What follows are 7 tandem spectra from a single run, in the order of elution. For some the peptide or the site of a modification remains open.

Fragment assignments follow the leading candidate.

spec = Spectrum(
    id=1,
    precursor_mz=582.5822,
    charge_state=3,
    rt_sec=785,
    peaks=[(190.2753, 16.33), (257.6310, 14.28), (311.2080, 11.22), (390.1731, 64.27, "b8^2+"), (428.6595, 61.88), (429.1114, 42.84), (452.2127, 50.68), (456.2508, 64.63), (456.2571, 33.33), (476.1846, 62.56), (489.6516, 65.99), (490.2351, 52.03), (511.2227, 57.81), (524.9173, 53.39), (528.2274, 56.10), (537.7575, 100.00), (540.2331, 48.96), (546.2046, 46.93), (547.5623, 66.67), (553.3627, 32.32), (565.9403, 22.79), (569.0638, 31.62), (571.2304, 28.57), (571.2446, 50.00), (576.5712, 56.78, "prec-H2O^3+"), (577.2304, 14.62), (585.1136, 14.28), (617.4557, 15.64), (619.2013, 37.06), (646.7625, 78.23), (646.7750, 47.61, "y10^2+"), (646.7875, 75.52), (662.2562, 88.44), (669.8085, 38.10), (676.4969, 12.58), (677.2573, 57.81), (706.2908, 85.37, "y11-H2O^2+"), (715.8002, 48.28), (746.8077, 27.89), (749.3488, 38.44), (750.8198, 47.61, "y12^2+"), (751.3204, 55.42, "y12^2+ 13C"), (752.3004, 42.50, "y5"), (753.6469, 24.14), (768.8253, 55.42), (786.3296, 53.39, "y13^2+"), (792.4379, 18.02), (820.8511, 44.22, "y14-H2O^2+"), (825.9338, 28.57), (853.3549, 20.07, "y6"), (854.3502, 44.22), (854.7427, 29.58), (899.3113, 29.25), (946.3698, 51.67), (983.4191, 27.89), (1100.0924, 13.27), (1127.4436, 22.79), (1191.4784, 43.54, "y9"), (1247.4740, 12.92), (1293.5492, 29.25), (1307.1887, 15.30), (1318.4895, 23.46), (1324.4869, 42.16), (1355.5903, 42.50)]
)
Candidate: SSAAHTHSNTY(ph)NFTK (confidence 0.99)
Elemental formula: C71H105N22O28P | Intensity explained: 21% | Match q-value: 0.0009 | Protein's organism: Homo sapiens

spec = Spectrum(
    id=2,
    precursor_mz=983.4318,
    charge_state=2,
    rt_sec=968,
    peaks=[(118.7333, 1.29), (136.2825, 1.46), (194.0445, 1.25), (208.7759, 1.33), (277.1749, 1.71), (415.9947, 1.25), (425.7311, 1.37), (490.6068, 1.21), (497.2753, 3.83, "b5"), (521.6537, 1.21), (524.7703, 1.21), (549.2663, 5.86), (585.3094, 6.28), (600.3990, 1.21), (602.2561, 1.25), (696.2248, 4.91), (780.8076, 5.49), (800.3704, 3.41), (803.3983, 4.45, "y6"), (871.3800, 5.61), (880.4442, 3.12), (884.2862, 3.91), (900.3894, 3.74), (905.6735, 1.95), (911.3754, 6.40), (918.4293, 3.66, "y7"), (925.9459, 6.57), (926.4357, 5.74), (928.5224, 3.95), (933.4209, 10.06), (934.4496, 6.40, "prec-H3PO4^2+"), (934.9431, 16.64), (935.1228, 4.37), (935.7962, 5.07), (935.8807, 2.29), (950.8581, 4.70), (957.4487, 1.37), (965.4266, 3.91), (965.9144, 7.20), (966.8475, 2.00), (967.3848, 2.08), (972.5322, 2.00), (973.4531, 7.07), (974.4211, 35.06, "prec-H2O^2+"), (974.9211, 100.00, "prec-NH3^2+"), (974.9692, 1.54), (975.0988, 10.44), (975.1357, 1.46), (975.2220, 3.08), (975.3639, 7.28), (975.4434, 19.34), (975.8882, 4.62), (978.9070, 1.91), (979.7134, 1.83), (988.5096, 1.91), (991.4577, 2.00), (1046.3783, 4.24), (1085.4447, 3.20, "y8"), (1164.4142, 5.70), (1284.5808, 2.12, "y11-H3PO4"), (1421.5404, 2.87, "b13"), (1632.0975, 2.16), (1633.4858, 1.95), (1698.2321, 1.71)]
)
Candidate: QPTVASPAES(ph)DEENRQK (confidence 0.75) / QPTVAS(ph)PAESDEENRQK (confidence 0.10)
These differ only in where the modification sits.
Protein's organism: Homo sapiens

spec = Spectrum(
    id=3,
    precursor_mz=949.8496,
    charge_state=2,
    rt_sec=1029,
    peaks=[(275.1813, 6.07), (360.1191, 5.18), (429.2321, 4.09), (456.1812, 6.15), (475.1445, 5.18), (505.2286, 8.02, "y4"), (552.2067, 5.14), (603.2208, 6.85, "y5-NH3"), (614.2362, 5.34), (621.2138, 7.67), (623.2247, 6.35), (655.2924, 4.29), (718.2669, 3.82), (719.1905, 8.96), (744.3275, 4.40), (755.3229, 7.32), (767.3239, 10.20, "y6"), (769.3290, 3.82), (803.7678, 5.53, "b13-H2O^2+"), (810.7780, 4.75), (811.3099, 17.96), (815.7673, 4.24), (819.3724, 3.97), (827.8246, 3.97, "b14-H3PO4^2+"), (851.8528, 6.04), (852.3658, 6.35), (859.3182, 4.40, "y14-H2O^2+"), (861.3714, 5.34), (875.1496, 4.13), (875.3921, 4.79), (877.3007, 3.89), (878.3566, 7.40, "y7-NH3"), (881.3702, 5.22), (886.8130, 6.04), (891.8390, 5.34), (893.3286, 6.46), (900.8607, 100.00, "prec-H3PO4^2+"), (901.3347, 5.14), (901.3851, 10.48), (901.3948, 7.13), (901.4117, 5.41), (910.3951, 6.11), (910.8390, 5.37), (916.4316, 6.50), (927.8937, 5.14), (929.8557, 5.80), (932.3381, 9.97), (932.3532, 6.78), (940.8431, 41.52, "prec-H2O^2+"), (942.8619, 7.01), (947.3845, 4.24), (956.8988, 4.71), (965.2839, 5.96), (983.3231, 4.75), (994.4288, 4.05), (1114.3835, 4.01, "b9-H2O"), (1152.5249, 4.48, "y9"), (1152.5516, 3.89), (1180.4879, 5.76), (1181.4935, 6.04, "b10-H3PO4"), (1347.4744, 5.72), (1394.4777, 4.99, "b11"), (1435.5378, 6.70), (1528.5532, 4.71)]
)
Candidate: YDGES(ph)DKEQFDDDQK (confidence 0.80) / Y(ph)DGESDKEQFDDDQK (confidence 0.10)
These differ only in where the modification sits.
Protein's organism: Homo sapiens

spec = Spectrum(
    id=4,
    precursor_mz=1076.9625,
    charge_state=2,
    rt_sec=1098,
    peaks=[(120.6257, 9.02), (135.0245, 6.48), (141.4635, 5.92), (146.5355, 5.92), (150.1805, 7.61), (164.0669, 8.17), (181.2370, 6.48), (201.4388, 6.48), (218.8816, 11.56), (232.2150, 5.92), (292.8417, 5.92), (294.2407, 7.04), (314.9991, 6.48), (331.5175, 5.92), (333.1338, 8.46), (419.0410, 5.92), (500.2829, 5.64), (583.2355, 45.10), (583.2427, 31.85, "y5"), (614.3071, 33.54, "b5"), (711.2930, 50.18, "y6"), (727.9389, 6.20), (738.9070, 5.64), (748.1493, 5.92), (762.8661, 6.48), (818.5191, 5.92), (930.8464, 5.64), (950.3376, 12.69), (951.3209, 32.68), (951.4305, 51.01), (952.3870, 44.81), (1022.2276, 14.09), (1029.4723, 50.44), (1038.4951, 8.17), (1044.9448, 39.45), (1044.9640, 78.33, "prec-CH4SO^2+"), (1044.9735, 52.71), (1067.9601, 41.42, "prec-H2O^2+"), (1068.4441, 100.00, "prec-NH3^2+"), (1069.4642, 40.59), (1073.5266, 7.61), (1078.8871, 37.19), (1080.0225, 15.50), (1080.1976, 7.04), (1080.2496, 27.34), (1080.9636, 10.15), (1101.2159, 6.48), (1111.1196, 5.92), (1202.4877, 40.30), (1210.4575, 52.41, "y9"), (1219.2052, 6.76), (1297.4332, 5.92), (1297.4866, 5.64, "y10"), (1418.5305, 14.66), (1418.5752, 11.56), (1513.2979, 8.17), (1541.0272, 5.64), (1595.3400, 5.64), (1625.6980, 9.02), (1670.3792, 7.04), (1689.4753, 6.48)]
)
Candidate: KINEELESQY(ph)QQSM(ox)DSK (confidence 0.70) / KINEELES(ph)QYQQSM(ox)DSK (confidence 0.20)
These differ only in where the modification sits.
Protein's organism: Homo sapiens

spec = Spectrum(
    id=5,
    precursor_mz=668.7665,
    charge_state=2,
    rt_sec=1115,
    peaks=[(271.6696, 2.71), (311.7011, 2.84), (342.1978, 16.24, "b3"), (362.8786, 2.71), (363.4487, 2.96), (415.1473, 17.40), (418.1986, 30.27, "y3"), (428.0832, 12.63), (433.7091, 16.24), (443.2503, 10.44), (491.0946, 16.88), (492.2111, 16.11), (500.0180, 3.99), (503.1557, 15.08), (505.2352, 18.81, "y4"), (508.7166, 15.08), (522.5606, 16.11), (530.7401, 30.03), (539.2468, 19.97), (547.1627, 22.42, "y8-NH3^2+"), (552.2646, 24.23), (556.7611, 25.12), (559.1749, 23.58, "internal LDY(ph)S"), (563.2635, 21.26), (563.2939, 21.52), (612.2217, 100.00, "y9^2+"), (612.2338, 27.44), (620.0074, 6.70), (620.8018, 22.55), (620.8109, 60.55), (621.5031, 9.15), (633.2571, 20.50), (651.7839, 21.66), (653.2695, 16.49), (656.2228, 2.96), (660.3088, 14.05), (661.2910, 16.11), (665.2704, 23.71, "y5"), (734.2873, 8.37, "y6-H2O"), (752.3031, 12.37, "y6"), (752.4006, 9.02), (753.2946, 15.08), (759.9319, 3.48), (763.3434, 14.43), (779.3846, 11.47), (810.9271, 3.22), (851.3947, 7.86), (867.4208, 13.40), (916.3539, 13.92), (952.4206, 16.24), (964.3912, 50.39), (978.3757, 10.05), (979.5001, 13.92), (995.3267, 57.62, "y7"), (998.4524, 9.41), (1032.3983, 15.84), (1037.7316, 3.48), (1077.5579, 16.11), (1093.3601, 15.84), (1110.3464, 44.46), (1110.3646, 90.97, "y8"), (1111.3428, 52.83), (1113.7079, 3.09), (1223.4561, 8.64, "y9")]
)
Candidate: ILDY(ph)SC(cam)SQDR (confidence 0.98)
Elemental formula: C51H82N15O23PS | Intensity explained: 33% | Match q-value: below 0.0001

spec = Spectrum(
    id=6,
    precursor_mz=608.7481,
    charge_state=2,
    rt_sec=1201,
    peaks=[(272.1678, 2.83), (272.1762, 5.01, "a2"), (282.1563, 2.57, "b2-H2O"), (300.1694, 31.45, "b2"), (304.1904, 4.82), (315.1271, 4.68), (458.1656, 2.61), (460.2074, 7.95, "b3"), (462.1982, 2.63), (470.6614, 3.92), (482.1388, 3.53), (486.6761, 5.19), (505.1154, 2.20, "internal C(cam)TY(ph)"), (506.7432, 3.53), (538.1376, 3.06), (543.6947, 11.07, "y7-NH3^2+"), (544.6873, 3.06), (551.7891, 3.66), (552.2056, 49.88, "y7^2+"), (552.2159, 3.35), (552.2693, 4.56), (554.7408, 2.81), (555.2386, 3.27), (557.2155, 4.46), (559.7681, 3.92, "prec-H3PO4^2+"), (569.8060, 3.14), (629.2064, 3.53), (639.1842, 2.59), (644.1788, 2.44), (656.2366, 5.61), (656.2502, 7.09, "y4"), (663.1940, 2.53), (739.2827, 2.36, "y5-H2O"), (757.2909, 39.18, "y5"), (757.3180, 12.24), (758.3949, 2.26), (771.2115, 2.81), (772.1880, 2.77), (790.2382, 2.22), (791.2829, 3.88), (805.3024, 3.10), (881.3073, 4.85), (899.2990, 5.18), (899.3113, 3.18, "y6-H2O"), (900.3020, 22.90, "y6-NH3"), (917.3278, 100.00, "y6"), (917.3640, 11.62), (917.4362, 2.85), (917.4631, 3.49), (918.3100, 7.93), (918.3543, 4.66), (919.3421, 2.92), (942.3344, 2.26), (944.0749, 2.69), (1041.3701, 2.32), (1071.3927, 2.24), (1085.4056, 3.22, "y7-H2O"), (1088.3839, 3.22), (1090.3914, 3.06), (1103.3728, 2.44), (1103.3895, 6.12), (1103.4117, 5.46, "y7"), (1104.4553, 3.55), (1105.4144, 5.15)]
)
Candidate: LWC(cam)TY(ph)HEK (confidence 0.99)
Elemental formula: C52H74N13O17PS | Intensity explained: 61% | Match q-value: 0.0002 | Protein's organism: Homo sapiens

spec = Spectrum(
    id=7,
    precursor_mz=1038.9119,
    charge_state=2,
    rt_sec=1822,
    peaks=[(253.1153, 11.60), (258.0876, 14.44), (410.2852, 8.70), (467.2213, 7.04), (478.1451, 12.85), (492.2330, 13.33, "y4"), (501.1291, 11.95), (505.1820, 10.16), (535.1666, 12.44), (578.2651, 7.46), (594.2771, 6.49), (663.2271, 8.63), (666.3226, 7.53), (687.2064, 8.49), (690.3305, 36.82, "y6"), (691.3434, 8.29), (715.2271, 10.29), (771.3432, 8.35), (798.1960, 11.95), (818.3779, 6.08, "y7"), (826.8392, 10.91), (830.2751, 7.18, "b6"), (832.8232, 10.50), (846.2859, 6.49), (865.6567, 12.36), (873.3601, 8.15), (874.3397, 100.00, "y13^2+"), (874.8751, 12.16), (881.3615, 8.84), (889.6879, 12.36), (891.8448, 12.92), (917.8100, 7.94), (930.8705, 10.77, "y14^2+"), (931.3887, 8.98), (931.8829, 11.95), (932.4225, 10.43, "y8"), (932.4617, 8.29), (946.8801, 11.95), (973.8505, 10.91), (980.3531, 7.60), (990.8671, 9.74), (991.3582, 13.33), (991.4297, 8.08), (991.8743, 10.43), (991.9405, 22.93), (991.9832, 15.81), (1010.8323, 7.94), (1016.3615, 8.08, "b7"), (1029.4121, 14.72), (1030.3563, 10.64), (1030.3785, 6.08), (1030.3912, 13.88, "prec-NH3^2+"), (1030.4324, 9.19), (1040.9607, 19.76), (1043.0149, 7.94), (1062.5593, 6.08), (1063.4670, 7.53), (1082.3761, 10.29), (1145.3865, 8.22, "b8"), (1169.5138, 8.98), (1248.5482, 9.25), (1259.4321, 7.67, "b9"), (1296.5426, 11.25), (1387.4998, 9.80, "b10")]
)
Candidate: SEIPC(cam)Y(ph)WENQPTGC(cam)QK (confidence 0.99)
Elemental formula: C85H126N23O32PS2 | Intensity explained: 30%

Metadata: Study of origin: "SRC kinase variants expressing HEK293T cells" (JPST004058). The sample originates from Homo sapiens. Recorded for this sample: strain: HEK293T; material: cell lysate; extract: TiO2 phosphopeptide enrichment. The protease used was trypsin.